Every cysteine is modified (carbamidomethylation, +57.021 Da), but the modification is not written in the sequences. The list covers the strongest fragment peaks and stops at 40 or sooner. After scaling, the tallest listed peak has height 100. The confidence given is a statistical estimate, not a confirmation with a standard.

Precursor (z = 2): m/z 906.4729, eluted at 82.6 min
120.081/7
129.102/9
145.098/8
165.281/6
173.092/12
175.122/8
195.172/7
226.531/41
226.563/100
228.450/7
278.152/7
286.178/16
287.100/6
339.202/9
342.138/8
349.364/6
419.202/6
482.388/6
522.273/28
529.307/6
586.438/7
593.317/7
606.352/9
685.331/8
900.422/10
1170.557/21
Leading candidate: TALAATIAQASQYPFMK, 0.99
Precursor mass error: +1.4 ppm; Backbone bonds with an ion: 8 of 16; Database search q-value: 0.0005
Assigned peaks:
y4 522.273
y10 1170.557
b3 286.178
b2 173.092
y7 900.422
b4-H2O 339.202
y1-H2O 129.102
y5 685.331
a2 145.098
Imm-F 120.081
y2 278.152
b6 529.307

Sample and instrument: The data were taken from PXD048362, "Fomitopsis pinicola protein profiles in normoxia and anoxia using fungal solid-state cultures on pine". Taxonomy: Fomitopsis pinicola. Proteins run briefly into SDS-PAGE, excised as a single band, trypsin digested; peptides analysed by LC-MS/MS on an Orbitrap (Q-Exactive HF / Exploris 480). Cleaved with trypsin. Note that the instrument was Orbitrap Exploris 480.